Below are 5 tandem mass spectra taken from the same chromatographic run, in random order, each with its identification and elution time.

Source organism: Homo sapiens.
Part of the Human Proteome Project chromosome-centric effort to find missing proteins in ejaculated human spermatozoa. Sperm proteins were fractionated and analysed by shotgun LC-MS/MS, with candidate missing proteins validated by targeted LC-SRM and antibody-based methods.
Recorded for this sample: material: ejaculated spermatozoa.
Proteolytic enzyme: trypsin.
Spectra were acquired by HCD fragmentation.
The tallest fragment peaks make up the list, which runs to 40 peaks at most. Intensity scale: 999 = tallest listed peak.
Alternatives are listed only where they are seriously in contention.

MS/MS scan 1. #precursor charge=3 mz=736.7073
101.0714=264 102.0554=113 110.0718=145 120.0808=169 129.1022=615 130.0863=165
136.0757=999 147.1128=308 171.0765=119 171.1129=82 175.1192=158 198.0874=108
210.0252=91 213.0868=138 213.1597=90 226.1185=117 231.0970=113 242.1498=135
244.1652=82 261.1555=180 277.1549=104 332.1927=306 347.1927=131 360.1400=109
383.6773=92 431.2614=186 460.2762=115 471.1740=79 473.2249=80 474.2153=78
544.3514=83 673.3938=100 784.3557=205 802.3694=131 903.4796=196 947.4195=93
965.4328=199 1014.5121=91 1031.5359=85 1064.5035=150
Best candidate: (ac)-KQGGSQSSYVLQTEELVANK
Probability: 99%
Marked peaks: [(101.0714, "Imm-Q"), (102.0554, "Imm-E"), (129.1022, "y1-H2O+"), (130.0863, "y1-NH3+"), (136.0757, "Imm-Y"), (147.1128, "y1+"), (171.1129, "b1+"), (213.0868, "int TE-H2O"), (213.1597, "int VL"), (231.0970, "int TE"), (242.1498, "int LQ"), (261.1555, "y2+"), (332.1927, "y3+"), (360.1400, "int TEE"), (431.2614, "y4+"), (473.2249, "int TEEL"), (474.2153, "b9-H2O++"), (544.3514, "y5+"), (673.3938, "y6+"), (784.3557, "b8-H2O+"), (802.3694, "b8+"), (903.4796, "y8+"), (947.4195, "b9-H2O+"), (965.4328, "b9+"), (1014.5121, "y9-NH3+"), (1031.5359, "y9+"), (1064.5035, "b10+")]
Retention time: 39.5 min

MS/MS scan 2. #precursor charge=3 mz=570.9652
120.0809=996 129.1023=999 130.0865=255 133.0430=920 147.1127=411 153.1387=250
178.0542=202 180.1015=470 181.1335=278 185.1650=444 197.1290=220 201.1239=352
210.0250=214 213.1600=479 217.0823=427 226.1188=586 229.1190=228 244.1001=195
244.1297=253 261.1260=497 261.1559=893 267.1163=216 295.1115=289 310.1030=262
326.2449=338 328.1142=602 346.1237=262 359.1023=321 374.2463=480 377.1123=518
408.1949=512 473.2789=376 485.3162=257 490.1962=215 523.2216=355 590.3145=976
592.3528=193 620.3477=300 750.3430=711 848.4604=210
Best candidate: VLLM(ox)FLDIC(cam)SELNK
Probability: 99%
Marked peaks: [(120.0809, "Imm-F"), (129.1023, "y1-H2O+"), (130.0865, "y1-NH3+"), (133.0430, "Imm-C(cam)"), (147.1127, "y1+"), (185.1650, "a2+"), (201.1239, "int LD-CO"), (213.1600, "b2+"), (217.0823, "int SE"), (229.1190, "int LD"), (244.1297, "y2-NH3+"), (261.1260, "int LM(ox)"), (261.1559, "y2+"), (267.1163, "int M(ox)F-CO"), (295.1115, "int M(ox)F"), (326.2449, "b3+"), (359.1023, "int C(cam)SE-H2O"), (377.1123, "int C(cam)SE"), (408.1949, "int LM(ox)F"), (473.2789, "b4+"), (490.1962, "int IC(cam)SE"), (523.2216, "int M(ox)FLD"), (590.3145, "y5+"), (592.3528, "a5+"), (620.3477, "b5+"), (750.3430, "y6+"), (848.4604, "b7+")]
Retention time: 58.2 min

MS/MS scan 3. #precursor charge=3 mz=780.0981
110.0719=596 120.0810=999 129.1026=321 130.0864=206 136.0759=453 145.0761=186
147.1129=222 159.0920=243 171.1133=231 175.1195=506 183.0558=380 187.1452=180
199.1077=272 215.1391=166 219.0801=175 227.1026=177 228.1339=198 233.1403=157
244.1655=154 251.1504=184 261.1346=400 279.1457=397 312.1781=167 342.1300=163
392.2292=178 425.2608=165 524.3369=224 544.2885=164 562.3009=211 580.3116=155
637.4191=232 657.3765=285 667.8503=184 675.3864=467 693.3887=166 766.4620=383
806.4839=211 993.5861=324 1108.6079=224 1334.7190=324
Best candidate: (ac)-VHITSLLPTPEDNLEIVLHR
Probability: 99%
Marked peaks: [(110.0719, "Imm-H"), (171.1133, "int PT-CO"), (175.1195, "y1+"), (187.1452, "int IT-CO"), (199.1077, "int PT"), (215.1391, "int IT"), (227.1026, "int PE"), (228.1339, "int NL"), (251.1504, "a2+"), (261.1346, "b2-H2O+"), (279.1457, "b2+"), (312.1781, "y2+"), (342.1300, "int PED"), (392.2292, "b3+"), (425.2608, "y3+"), (524.3369, "y4+"), (562.3009, "b5-H2O+"), (580.3116, "b5+"), (637.4191, "y5+"), (667.8503, "y11++"), (675.3864, "b6-H2O+"), (693.3887, "b6+"), (766.4620, "y6+"), (806.4839, "b7+"), (993.5861, "y8+"), (1108.6079, "y9+"), (1334.7190, "y11+")]
Retention time: 55.4 min

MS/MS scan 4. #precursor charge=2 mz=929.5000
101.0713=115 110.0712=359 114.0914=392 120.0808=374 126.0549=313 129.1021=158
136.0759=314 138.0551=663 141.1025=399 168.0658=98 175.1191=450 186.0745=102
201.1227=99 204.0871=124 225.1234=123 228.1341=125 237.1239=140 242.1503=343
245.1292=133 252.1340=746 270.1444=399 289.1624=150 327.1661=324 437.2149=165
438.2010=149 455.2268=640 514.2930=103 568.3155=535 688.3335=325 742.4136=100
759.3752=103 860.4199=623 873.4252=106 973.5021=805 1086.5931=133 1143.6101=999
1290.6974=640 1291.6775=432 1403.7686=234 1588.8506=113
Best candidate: (ac)-VQGQLFGILTAAAQEGGR
Probability: 90%
Marked peaks: [(101.0713, "Imm-Q"), (114.0914, "a1+"), (120.0808, "Imm-F"), (175.1191, "y1+"), (242.1503, "a2+"), (252.1340, "b2-H2O+"), (270.1444, "b2+"), (289.1624, "y3+"), (327.1661, "b3+"), (437.2149, "b4-H2O+"), (438.2010, "b4-NH3+"), (455.2268, "b4+"), (568.3155, "b5+"), (688.3335, "y7+"), (759.3752, "y8+"), (860.4199, "y9+"), (973.5021, "y10+"), (1086.5931, "y11+"), (1143.6101, "y12+"), (1290.6974, "y13+"), (1403.7686, "y14+"), (1588.8506, "y16+")]
Retention time: 63.7 min

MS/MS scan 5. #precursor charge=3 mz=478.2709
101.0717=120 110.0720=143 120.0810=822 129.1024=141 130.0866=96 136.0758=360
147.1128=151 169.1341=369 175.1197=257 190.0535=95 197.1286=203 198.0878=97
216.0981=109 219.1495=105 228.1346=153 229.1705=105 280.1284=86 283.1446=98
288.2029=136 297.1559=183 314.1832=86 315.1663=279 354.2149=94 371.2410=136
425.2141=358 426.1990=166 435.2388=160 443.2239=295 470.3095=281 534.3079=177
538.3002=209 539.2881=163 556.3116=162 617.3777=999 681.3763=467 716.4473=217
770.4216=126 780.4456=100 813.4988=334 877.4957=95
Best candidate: QSVQIPVFVM(ox)IR
Probability: 99%
Marked peaks: [(101.0717, "a1+"), (120.0810, "Imm-F"), (169.1341, "int PV-CO"), (175.1197, "y1+"), (197.1286, "int PV"), (198.0878, "b2-H2O+"), (216.0981, "b2+"), (228.1346, "int VQ"), (288.2029, "y2+"), (297.1559, "b3-H2O+"), (315.1663, "b3+"), (371.2410, "y3-CH4SO+"), (425.2141, "b4-H2O+"), (426.1990, "b4-NH3+"), (435.2388, "y3+"), (443.2239, "b4+"), (470.3095, "y4-CH4SO+"), (534.3079, "y4+"), (538.3002, "b5-H2O+"), (539.2881, "b5-NH3+"), (556.3116, "b5+"), (617.3777, "y5-CH4SO+"), (681.3763, "y5+"), (716.4473, "y6-CH4SO+"), (780.4456, "y6+"), (813.4988, "y7-CH4SO+"), (877.4957, "y7+")]
Retention time: 48.4 min